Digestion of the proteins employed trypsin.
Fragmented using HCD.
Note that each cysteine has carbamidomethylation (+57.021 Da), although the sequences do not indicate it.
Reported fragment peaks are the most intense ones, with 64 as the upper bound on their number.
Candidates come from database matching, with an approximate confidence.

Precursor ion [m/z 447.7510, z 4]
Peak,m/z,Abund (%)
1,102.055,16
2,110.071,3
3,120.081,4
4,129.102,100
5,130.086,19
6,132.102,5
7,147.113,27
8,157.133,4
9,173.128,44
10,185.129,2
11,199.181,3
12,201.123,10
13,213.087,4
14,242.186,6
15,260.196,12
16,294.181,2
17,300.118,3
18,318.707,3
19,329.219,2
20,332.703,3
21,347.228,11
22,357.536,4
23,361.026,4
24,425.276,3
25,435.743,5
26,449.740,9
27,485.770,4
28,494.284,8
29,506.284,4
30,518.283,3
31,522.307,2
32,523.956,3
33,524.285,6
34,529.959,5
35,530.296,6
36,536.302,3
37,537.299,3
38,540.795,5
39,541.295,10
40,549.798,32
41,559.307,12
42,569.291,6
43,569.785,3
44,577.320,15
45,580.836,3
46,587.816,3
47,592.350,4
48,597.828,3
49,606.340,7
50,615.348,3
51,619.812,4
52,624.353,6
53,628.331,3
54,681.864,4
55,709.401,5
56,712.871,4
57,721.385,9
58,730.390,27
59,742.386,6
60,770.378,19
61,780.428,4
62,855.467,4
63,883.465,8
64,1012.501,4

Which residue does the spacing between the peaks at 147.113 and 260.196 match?
The step is 113.083; leucine or isoleucine (L/I) has residue mass 113.084 and matches it.

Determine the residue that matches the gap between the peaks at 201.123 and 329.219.
The two peaks differ by 128.096; this matches lysine (K), residue mass 128.095.

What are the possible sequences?
SLKPDSVRSQLETSLK [99%]

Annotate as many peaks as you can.
| m/z | ion |
|---|---|
| 102.06 | imm. E |
| 129.10 | y1-H2O |
| 130.09 | y1-NH3 |
| 147.11 | y1 |
| 173.13 | a2 |
| 201.12 | b2 |
| 213.09 | internal PD |
| 242.19 | y2-H2O |
| 260.20 | y2 |
| 300.12 | internal PDS |
| 329.22 | b3 |
| 347.23 | y3 |
| 485.77 | b9²⁺ |
| 529.96 | y14³⁺ |
| 530.30 | y14³⁺ iso1 |
| 540.80 | b10-H2O²⁺ |
| 541.30 | b5 |
| 549.80 | b10²⁺ |
| 559.31 | y5-H2O |
| 577.32 | y5 |
| 580.84 | y10²⁺ |
| 597.83 | b11-NH3²⁺ |
| 606.34 | b11²⁺ |
| 615.35 | y11-H2O²⁺ |
| 624.35 | y11²⁺ |
| 628.33 | b6 |
| 681.86 | y12²⁺ |
| 712.87 | b13-NH3²⁺ |
| 721.39 | b13²⁺ |
| 730.39 | y13²⁺ |

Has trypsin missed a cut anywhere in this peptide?
Missed cleavages: 1; C-terminal to R8.

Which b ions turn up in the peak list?
b2, b3, b5, b6, b9, b10, b11 and b13.